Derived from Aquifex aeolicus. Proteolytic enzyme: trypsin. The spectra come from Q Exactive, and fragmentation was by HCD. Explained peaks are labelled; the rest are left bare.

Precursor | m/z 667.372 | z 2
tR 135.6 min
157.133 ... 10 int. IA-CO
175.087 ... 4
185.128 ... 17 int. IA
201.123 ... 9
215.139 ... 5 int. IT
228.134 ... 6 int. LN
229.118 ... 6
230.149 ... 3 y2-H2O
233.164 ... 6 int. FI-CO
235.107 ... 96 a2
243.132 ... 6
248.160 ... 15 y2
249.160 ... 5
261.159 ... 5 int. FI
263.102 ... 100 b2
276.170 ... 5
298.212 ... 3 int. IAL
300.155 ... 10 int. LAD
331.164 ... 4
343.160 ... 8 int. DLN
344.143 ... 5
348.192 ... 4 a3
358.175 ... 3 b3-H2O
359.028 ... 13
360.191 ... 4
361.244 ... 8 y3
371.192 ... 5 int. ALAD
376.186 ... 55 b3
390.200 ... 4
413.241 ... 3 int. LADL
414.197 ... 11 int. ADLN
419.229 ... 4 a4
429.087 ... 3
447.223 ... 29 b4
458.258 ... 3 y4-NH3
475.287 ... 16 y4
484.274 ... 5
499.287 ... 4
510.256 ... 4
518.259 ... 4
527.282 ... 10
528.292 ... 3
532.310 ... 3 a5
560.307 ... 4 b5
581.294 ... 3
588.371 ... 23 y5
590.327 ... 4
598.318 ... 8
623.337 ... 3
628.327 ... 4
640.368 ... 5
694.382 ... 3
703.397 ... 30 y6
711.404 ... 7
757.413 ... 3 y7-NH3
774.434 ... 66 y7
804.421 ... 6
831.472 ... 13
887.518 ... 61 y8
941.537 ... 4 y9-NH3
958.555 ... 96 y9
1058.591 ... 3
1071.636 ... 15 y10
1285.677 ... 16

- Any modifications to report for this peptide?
  No.

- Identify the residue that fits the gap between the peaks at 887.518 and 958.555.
  A residue mass of 71.037, that of alanine (A), matches the observed gap of 71.037.

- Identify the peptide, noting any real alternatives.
  DFIALADLNITK
Certainty: 0.99
Competing matches: n/a
Likely interfering peptide: VEDVFKPGDLVDVWGISK (3+), giving b2 229.118, b3 344.143, y5 590.327, y7 804.421, y12 1285.677